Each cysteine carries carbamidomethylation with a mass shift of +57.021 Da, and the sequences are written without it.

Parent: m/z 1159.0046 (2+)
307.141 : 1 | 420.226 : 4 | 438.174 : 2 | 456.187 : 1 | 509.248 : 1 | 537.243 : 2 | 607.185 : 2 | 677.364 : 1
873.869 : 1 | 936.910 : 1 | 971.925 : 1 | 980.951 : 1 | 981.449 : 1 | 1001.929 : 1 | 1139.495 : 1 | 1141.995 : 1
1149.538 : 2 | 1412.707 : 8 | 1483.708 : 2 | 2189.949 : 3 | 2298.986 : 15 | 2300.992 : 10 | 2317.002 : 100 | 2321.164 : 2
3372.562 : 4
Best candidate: QWGTVCDDSFDTLDGTVLCK, probability 0.60
Neutral mass: 2315.995 Da
Marked peaks:
307.141 : 1 y2 | 420.226 : 4 y3 | 438.174 : 2 ? | 456.187 : 1 b4-NH3 | 509.248 : 1 ? | 537.243 : 2 ? | 607.185 : 2 ? | 677.364 : 1 y6
873.869 : 1 ? | 936.910 : 1 ? | 971.925 : 1 ? | 980.951 : 1 ? | 981.449 : 1 ? | 1001.929 : 1 y18 2+ | 1139.495 : 1 ? | 1141.995 : 1 ?
1149.538 : 2 ? | 1412.707 : 8 ? | 1483.708 : 2 ? | 2189.949 : 3 ? | 2298.986 : 15 ? | 2300.992 : 10 ? | 2317.002 : 100 prec | 2321.164 : 2 ?
3372.562 : 4 ?

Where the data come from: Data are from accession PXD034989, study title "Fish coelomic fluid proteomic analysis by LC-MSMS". Digestion protease: trypsin. Acquired on timsTOF Pro.